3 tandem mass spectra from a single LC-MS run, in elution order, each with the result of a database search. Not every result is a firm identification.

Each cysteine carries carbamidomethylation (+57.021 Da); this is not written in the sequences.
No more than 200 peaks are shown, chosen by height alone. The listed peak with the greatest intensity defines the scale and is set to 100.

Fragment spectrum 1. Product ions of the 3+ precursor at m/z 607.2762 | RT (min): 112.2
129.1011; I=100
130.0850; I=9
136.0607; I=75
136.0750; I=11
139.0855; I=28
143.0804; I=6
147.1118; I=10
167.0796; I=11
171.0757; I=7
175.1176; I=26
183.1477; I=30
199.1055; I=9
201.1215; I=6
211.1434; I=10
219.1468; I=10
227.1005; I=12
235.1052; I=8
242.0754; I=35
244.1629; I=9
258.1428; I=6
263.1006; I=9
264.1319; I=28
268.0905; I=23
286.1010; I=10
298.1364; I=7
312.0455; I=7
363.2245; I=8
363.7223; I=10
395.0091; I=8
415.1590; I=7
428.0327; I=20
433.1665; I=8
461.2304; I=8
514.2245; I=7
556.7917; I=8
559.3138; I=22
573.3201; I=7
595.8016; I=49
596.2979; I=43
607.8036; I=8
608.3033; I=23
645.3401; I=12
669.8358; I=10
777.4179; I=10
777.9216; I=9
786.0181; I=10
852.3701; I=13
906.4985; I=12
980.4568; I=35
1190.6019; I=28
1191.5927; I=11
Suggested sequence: S[Phospho]TDFVPIKEDFGQEK
Probability: 60%
Alternative assignments: ST[Phospho]DFVPIKEDFGQEK (35%)
Localization is not certain.
Neutral mass: 1818.807 Da
Fragment ions under the best match:
mz,ion
147.1118,y1
461.2304,y4
852.3701,y7
980.4568,y8
1190.6019,y10
595.8016,y10^2+
645.3401,y11^2+
129.1011,y1-H2O
130.0850,y1-NH3
258.1428,y2-H2O
171.0757,b2-H3PO4
286.1010,b3-H3PO4
433.1665,b4-H3PO4
596.2979,y10^2+ 13C

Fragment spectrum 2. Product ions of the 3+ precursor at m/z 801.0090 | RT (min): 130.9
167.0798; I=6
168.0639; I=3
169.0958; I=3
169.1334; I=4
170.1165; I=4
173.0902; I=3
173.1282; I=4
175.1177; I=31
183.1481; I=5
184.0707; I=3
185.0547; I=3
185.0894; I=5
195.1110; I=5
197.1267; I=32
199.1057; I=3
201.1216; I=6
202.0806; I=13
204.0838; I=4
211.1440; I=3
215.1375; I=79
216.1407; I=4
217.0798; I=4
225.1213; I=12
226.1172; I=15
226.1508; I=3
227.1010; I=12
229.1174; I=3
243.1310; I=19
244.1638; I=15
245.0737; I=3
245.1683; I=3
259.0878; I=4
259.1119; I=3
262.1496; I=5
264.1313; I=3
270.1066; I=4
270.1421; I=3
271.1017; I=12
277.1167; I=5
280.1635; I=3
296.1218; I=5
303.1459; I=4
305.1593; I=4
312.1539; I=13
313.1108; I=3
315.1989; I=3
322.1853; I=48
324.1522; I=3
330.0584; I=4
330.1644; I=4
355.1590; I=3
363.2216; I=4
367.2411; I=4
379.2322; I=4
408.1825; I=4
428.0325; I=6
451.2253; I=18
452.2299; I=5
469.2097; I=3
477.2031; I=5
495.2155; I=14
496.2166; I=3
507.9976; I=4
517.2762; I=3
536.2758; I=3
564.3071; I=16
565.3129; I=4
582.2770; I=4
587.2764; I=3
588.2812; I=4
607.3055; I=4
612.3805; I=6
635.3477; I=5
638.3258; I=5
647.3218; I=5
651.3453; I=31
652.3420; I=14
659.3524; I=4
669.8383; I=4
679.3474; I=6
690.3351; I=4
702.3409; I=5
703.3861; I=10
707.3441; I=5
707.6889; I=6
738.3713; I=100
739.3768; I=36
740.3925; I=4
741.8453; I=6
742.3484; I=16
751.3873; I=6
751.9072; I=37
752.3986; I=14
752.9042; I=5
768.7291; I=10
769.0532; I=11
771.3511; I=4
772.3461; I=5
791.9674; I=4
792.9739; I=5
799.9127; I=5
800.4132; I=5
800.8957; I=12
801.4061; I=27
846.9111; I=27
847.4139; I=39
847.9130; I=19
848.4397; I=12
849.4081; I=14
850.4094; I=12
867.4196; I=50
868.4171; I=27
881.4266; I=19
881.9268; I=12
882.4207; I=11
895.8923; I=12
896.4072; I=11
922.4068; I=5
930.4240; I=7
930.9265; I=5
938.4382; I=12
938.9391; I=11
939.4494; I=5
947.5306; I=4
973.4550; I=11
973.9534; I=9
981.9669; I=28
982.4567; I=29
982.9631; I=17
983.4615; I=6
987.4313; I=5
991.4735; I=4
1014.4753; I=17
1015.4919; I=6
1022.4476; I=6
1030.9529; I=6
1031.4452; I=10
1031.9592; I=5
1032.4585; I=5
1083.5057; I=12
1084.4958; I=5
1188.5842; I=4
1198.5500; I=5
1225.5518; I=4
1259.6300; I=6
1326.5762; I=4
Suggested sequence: ELSNS[Phospho]PLRENS[Phospho]FESSLEFR
Probability: 99%
Neutral mass: 2400.005 Da
Fragment ions:
mz,ion
175.1177,y1
322.1853,y2
451.2253,y3
226.1172,y3^2+
564.3071,y4
651.3453,y5
738.3713,y6
867.4196,y7
1014.4753,y8
895.8923,y14^2+
243.1310,b2
330.1644,b3
305.1593,y2-NH3
849.4081,y7-H2O
1083.5057,y9-H3PO4
1326.5762,y11-H3PO4
741.8453,y12-H3PO4^2+
846.9111,y14-H3PO4^2+
930.4240,y15-H3PO4^2+
987.4313,y16-H3PO4^2+
1030.9529,y17-H3PO4^2+
225.1213,b2-H2O
312.1539,b3-H2O
215.1375,a2
173.1282,int LS-CO
183.1481,int PL-CO
184.0707,int SN-H2O
201.1216,int LS
202.0806,int SN
211.1440,int PL
217.0798,int ES
277.1167,int FE
367.2411,int PLR
216.1407,a2 13C
452.2299,y3 13C
565.3129,y4 13C
739.3768,y6 13C
847.4139,y14-H3PO4^2+ 13C
847.9130,y14-H3PO4^2+ 13C2
850.4094,y7-H2O 13C
868.4171,y7 13C
930.9265,y15-H3PO4^2+ 13C

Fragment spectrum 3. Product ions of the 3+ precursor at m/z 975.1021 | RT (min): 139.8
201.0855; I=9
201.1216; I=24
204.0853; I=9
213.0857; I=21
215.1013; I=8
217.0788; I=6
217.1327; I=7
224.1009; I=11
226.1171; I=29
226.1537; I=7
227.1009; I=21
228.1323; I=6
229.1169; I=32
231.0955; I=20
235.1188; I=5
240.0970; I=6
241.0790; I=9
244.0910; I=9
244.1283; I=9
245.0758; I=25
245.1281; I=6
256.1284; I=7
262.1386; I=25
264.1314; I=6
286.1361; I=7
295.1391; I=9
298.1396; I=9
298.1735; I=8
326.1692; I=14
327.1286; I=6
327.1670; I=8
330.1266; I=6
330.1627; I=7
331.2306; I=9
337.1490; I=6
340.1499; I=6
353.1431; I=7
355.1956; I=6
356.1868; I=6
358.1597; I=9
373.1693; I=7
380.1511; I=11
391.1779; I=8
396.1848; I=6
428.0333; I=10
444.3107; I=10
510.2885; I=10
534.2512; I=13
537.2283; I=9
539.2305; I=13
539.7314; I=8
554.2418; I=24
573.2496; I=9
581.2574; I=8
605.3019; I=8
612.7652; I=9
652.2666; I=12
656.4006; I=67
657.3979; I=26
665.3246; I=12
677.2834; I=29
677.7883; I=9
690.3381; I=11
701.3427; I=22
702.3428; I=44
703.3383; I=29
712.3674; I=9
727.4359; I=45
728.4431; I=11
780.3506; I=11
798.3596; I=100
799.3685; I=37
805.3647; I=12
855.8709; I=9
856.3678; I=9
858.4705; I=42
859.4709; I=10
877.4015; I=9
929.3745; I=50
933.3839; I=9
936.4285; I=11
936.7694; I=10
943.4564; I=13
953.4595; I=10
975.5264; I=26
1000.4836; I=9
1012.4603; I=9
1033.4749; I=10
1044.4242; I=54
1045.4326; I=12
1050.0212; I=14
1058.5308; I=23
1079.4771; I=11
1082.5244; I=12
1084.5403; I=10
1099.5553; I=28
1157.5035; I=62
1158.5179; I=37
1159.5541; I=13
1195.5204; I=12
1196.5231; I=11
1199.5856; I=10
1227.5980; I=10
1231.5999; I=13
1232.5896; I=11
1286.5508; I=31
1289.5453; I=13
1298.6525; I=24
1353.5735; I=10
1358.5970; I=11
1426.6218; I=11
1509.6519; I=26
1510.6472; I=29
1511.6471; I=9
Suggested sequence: VDDKDKIEGVGAATS[Phospho]AELDMPFYEDK
Probability: 80%
Alternative assignments: VDDKDKIEGVGAAT[Phospho]SAELDMPFYEDK (20%)
Localization is not certain.
Neutral mass: 2922.284 Da
Fragment ions under the best match:
mz,ion
262.1386,y2
391.1779,y3
554.2418,y4
798.3596,y6
1044.4242,y8
1157.5035,y9
1286.5508,y10
215.1013,b2
330.1266,b3
573.2496,b5
701.3427,b6
943.4564,b8
1000.4836,b9
1099.5553,b10
1227.5980,b12
1298.6525,b13
244.1283,y2-H2O
373.1693,y3-H2O
780.3506,y6-H2O
1426.6218,y12-H3PO4
1082.5244,b10-NH3
605.3019,b12-H2O^2+
228.1323,int VGA
286.1361,int EGV
340.1499,int ELD-H2O
358.1597,int ELD
537.2283,int PFYE
539.2305,int MPFY
799.3685,y6 13C
1045.4326,y8 13C

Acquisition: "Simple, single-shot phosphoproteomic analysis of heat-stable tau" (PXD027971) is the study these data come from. The study covers Macaca mulatta and Rattus norvegicus. The study develops an antibody-free, single-shot LC-MS/MS method to profile phosphorylation across the whole heat-stable tau protein, first in young versus aged rat frontal cortex and then in rhesus macaque prefrontal cortex. Macaques of different ages, young (<18 years) and aged (>18 years), including an aged animal with known low tau phosphorylation, were analysed. Each sample was run as total lysate and after TiO2 phosphopeptide enrichment, using either DTT or TCEP reduction. Heat-stable (boiled, high salt, beta-mercaptoethanol) brain lysate; DTT or TCEP reduction, iodoacetamide alkylation, trypsin digestion, C18 desalting; total or TiO2-enriched phosphopeptides; nanoAcquity C18 140 min gradient, Q Exactive Plus, top-20 DDA HCD. Experimental condition: material: dorsolateral prefrontal cortex; time: 25.3 years of age; age group: aged; extract: heat-stable fraction, TiO2 phosphopeptide enrichment. Protease used: trypsin.